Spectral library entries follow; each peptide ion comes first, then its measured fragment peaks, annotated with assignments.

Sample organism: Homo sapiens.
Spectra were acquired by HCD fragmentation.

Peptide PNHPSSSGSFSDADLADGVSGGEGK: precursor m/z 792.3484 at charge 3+
Peak: 110.071 / 0.21 (imm. H)
Peak: 120.081 / 0.62 (imm. F)
Peak: 129.102 / 0.23 (y(1)-H2O)
Peak: 136.075 / 0.50
Peak: 147.113 / 0.12 (y(1))
Peak: 175.119 / 0.31
Peak: 185.092 / 0.14 (int(PS))
Peak: 186.123 / 0.11 (y(2)-H2O)
Peak: 187.071 / 0.19 (int(DA))
Peak: 195.076 / 0.10 (b(2)-NH3)
Peak: 201.124 / 0.19
Peak: 203.066 / 0.11 (int(SD))
Peak: 204.134 / 0.25 (y(2))
Peak: 207.113 / 0.13
Peak: 272.172 / 0.11
Peak: 302.098 / 0.18 (int(DAD))
Peak: 331.125 / 0.12 (int(SGGE))
Peak: 349.162 / 0.37 (b(3))
Peak: 350.135 / 0.10 (int(FSD))
Peak: 372.223 / 0.38
Peak: 385.219 / 0.12
Peak: 389.131 / 0.20 (int(SDAD))
Peak: 390.197 / 0.28 (y(4))
Peak: 406.191 / 0.13
Peak: 407.194 / 0.15
Peak: 412.187 / 0.11
Peak: 417.180 / 0.15 (b(9)-H2O 2+)
Peak: 447.220 / 0.33 (y(5))
Peak: 485.720 / 0.17
Peak: 499.719 / 0.10 (b(10) 2+)
Peak: 516.241 / 0.11 (y(6)-H2O)
Peak: 533.246 / 0.11 (b(5))
Peak: 534.252 / 0.93 (y(6))
Peak: 536.197 / 0.10
Peak: 543.236 / 0.12 (b(11) 2+)
Peak: 596.349 / 0.19
Peak: 600.749 / 0.36 (b(12) 2+)
Peak: 633.316 / 0.15 (y(7))
Peak: 636.264 / 0.16 (b(13) 2+)
Peak: 684.773 / 0.20 (b(14)-H2O 2+)
Peak: 690.341 / 0.68 (y(8))
Peak: 693.781 / 0.75 (b(14) 2+)
Peak: 707.307 / 0.13 (b(7))
Peak: 710.390 / 0.15
Peak: 805.368 / 0.99 (y(9))
Peak: 806.355 / 0.11 (y(17) 2+)
Peak: 827.405 / 0.14
Peak: 833.353 / 0.27 (b(9)-H2O)
Peak: 851.362 / 0.54 (b(9))
Peak: 852.344 / 0.14
Peak: 858.390 / 0.19 (y(10)-H2O)
Peak: 876.405 / 1.00 (y(10))
Peak: 980.409 / 0.15
Peak: 989.478 / 0.18 (y(11))
Peak: 998.431 / 0.33 (b(10))
Peak: 1038.389 / 0.13
Peak: 1067.439 / 0.12
Peak: 1104.514 / 0.36 (y(12))
Peak: 1175.538 / 0.12
Peak: 1200.469 / 0.13
Peak: 1271.497 / 0.14
Peak: 1377.587 / 0.10
Peak: 1386.555 / 0.41 (b(14))
Peak: 1387.536 / 0.15
Assignment confidence: confident

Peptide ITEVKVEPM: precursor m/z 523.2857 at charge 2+
Peak: 120.081 / 0.02
Peak: 125.108 / 0.03
Peak: 129.103 / 0.42
Peak: 136.076 / 0.02
Peak: 142.123 / 0.31
Peak: 150.058 / 0.10 (y(1))
Peak: 152.107 / 0.07
Peak: 169.133 / 0.04
Peak: 173.128 / 0.03
Peak: 183.150 / 0.02
Peak: 187.144 / 0.79 (a(2))
Peak: 195.113 / 0.04
Peak: 197.129 / 0.28 (b(2)-H2O)
Peak: 201.123 / 0.06 (int(EV-CO))
Peak: 203.103 / 0.11 (int(TE-CO))
Peak: 209.092 / 0.03
Peak: 213.087 / 0.03 (int(TE-H2O))
Peak: 215.139 / 0.41 (b(2))
Peak: 228.171 / 0.14 (int(VK))
Peak: 229.119 / 0.03 (int(EV))
Peak: 231.098 / 0.21 (int(TE))
Peak: 247.111 / 1.00 (y(2))
Peak: 284.009 / 0.03
Peak: 326.171 / 0.17 (b(3)-H2O)
Peak: 330.166 / 0.14 (int(TEV))
Peak: 339.203 / 0.09 (int(EVK-H2O))
Peak: 344.183 / 0.09 (b(3))
Peak: 344.914 / 0.07
Peak: 357.213 / 0.29 (int(EVK))
Peak: 385.210 / 0.13
Peak: 410.278 / 0.02
Peak: 415.258 / 0.03 (a(4))
Peak: 438.272 / 0.18
Peak: 443.253 / 0.03 (b(4))
Peak: 446.930 / 0.03
Peak: 450.236 / 0.09
Peak: 456.282 / 0.34 (int(EVKV))
Peak: 458.263 / 0.08 (int(TEVK))
Peak: 464.941 / 0.07
Peak: 466.739 / 0.02 (y(8) 2+)
Peak: 484.284 / 0.03
Peak: 539.320 / 0.14
Peak: 549.303 / 0.03
Peak: 557.329 / 0.31
Peak: 567.315 / 0.21
Peak: 569.291 / 0.03
Peak: 585.325 / 0.49
Peak: 603.317 / 0.22 (y(5))
Peak: 652.407 / 0.03 (b(6)-H2O)
Peak: 664.367 / 0.03
Peak: 668.364 / 0.06
Peak: 670.414 / 0.09 (b(6))
Peak: 682.376 / 0.07
Peak: 686.372 / 0.56
Peak: 696.355 / 0.08
Peak: 702.387 / 0.27 (y(6))
Peak: 781.440 / 0.03 (b(7)-H2O)
Peak: 783.427 / 0.07
Peak: 799.458 / 0.24 (b(7))
Peak: 813.423 / 0.10 (y(7)-H2O)
Peak: 814.415 / 0.02
Peak: 831.429 / 0.45 (y(7))
Peak: 914.465 / 0.07 (y(8)-H2O)
Peak: 932.476 / 0.34 (y(8))
Assignment confidence: confident

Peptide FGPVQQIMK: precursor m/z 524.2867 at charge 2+
Peak: 110.071 / 0.07
Peak: 120.081 / 1.00 (imm. F)
Peak: 127.087 / 0.11 (int(GP-CO))
Peak: 129.102 / 0.20 (y(1)-H2O)
Peak: 130.086 / 0.12 (y(1)-NH3)
Peak: 132.081 / 0.03
Peak: 136.076 / 0.06
Peak: 143.118 / 0.07
Peak: 147.113 / 0.17 (y(1))
Peak: 155.082 / 0.10 (int(GP))
Peak: 159.092 / 0.04
Peak: 169.134 / 0.26 (int(PV-CO))
Peak: 171.114 / 0.02
Peak: 175.119 / 0.13
Peak: 177.103 / 0.10 (a(2))
Peak: 181.097 / 0.02
Peak: 183.150 / 0.03
Peak: 197.128 / 0.06 (int(PV))
Peak: 201.124 / 0.05
Peak: 204.136 / 0.02
Peak: 205.097 / 0.04 (b(2))
Peak: 209.093 / 0.02
Peak: 218.150 / 0.03
Peak: 226.155 / 0.03
Peak: 228.134 / 0.03 (int(VQ))
Peak: 229.118 / 0.03
Peak: 233.165 / 0.10
Peak: 240.099 / 0.02
Peak: 254.150 / 0.08 (int(GPV))
Peak: 257.125 / 0.05 (int(QQ))
Peak: 271.177 / 0.02
Peak: 278.153 / 0.12 (y(2))
Peak: 289.188 / 0.03
Peak: 294.182 / 0.05
Peak: 295.184 / 0.07
Peak: 319.162 / 0.02
Peak: 325.187 / 0.08 (int(PVQ))
Peak: 351.203 / 0.02
Peak: 352.199 / 0.03
Peak: 353.182 / 0.05
Peak: 356.194 / 0.06 (int(VQQ))
Peak: 368.996 / 0.02
Peak: 370.209 / 0.05 (int(QQI))
Peak: 373.189 / 0.02 (int(QIM))
Peak: 391.237 / 0.06 (y(3))
Peak: 453.245 / 0.08 (int(PVQQ))
Peak: 480.265 / 0.04
Peak: 502.268 / 0.02 (y(4)-NH3)
Peak: 510.264 / 0.03
Peak: 519.297 / 0.07 (y(4))
Peak: 529.301 / 0.02
Peak: 566.331 / 0.05 (int(PVQQI))
Peak: 623.350 / 0.03
Peak: 629.346 / 0.05
Peak: 630.327 / 0.11 (y(5)-NH3)
Peak: 647.354 / 0.17 (y(5))
Peak: 650.387 / 0.02
Peak: 691.354 / 0.04
Peak: 705.660 / 0.02
Peak: 746.425 / 0.20 (y(6))
Peak: 785.336 / 0.03
Peak: 792.437 / 0.02
Peak: 843.478 / 0.08 (y(7))
Peak: 900.495 / 0.09 (y(8))
Assignment confidence: confident

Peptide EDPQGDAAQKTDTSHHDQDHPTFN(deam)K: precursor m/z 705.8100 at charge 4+
Peak: 102.055 / 0.04 (a(1))
Peak: 110.072 / 0.06 (imm. H)
Peak: 115.087 / 0.09
Peak: 129.102 / 0.12 (y(1)-H2O)
Peak: 130.086 / 0.03 (y(1)-NH3)
Peak: 147.113 / 0.08 (y(1))
Peak: 181.061 / 0.06
Peak: 198.124 / 0.05
Peak: 199.071 / 0.13
Peak: 217.082 / 0.12 (a(2))
Peak: 226.119 / 0.20
Peak: 227.066 / 0.13 (b(2)-H2O)
Peak: 245.077 / 0.13 (b(2))
Peak: 262.140 / 0.05 (y(2))
Peak: 341.147 / 0.05 (int(DPQ))
Peak: 398.166 / 0.06 (int(DPQG))
Peak: 409.207 / 0.03 (y(3))
Peak: 554.305 / 0.05
Peak: 572.316 / 0.18
Peak: 606.326 / 0.04
Peak: 607.309 / 0.07 (y(5))
Peak: 620.275 / 0.06 (y(10) 2+)
Peak: 635.784 / 0.05
Peak: 636.033 / 0.08
Peak: 636.283 / 0.07
Peak: 640.290 / 0.12
Peak: 640.536 / 0.19
Peak: 640.787 / 0.16
Peak: 644.544 / 0.28
Peak: 644.792 / 0.83 (y(23) 4+)
Peak: 645.042 / 1.00 (y(23) 4+ isotope)
Peak: 668.303 / 0.04
Peak: 669.306 / 0.04
Peak: 678.980 / 0.03
Peak: 687.361 / 0.06
Peak: 701.309 / 0.04 (parent-H2O 4+)
Peak: 701.557 / 0.04 (parent-NH3 4+)
Peak: 726.673 / 0.03
Peak: 727.001 / 0.08 (y(19) 3+)
Peak: 744.371 / 0.05 (y(6))
Peak: 765.343 / 0.04 (y(20) 3+)
Peak: 772.674 / 0.04
Peak: 778.343 / 0.09
Peak: 782.845 / 0.05 (y(13) 2+)
Peak: 784.020 / 0.13
Peak: 784.350 / 0.36 (y(21) 3+)
Peak: 810.684 / 0.04
Peak: 811.017 / 0.08
Peak: 821.031 / 0.10
Peak: 826.704 / 0.03
Peak: 827.035 / 0.09 (y(22) 3+)
Peak: 840.358 / 0.04 (y(14) 2+)
Peak: 847.710 / 0.03
Peak: 853.383 / 0.04
Peak: 853.716 / 0.09
Peak: 859.058 / 0.10
Peak: 859.387 / 0.37
Peak: 890.389 / 0.04
Peak: 890.883 / 0.12 (y(15) 2+)
Peak: 916.894 / 0.05
Peak: 954.931 / 0.05 (y(16) 2+)
Peak: 985.423 / 0.03
Peak: 1103.477 / 0.03
Peak: 1176.021 / 0.05 (y(21) 2+)
Assignment confidence: confident

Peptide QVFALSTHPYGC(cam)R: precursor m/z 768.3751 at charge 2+
Peak: 110.072 / 0.38 (imm. H)
Peak: 120.081 / 0.79 (imm. F)
Peak: 129.102 / 0.47
Peak: 131.118 / 0.40
Peak: 147.113 / 0.22
Peak: 175.119 / 0.25 (y(1))
Peak: 182.128 / 0.21
Peak: 183.112 / 0.21
Peak: 200.139 / 0.77 (a(2))
Peak: 210.124 / 0.13 (b(2)-H2O)
Peak: 225.123 / 0.22
Peak: 228.134 / 0.47 (b(2))
Peak: 230.114 / 0.16
Peak: 242.149 / 0.54
Peak: 246.181 / 0.12
Peak: 260.106 / 0.30
Peak: 261.160 / 0.19
Peak: 262.103 / 0.35
Peak: 278.126 / 0.12
Peak: 343.198 / 0.12
Peak: 358.173 / 0.46 (b(3)-NH3)
Peak: 373.192 / 0.13
Peak: 374.194 / 0.24
Peak: 375.191 / 0.45
Peak: 386.240 / 0.35
Peak: 393.252 / 0.19
Peak: 402.236 / 0.19
Peak: 428.229 / 0.16 (b(4)-H2O)
Peak: 429.212 / 0.27 (b(4)-NH3)
Peak: 446.237 / 0.19 (b(4))
Peak: 464.234 / 0.20
Peak: 494.264 / 0.13
Peak: 507.339 / 0.17
Peak: 522.264 / 0.27
Peak: 523.256 / 0.20
Peak: 555.241 / 0.35 (y(4))
Peak: 581.288 / 0.13
Peak: 593.281 / 0.18
Peak: 621.333 / 0.13
Peak: 652.286 / 1.00 (y(5))
Peak: 654.810 / 0.36 (y(11) 2+)
Peak: 683.336 / 0.12
Peak: 684.289 / 0.37
Peak: 689.335 / 0.15
Peak: 693.319 / 0.14
Peak: 750.863 / 0.12
Peak: 751.864 / 0.17
Peak: 759.374 / 0.46 (parent-H2O 2+)
Peak: 759.862 / 0.57 (parent-NH3 2+)
Peak: 789.344 / 0.38 (y(6))
Peak: 797.368 / 0.44
Peak: 808.398 / 0.19
Peak: 890.394 / 0.32 (y(7))
Peak: 954.476 / 0.19
Peak: 973.453 / 0.12
Peak: 977.424 / 0.95 (y(8))
Peak: 986.984 / 0.43
Peak: 1032.483 / 0.35
Peak: 1042.495 / 0.12
Peak: 1045.486 / 0.19
Peak: 1090.510 / 0.39 (y(9))
Peak: 1161.550 / 0.45 (y(10))
Peak: 1308.615 / 0.61 (y(11))
Peak: 1456.657 / 0.13
Assignment confidence: confident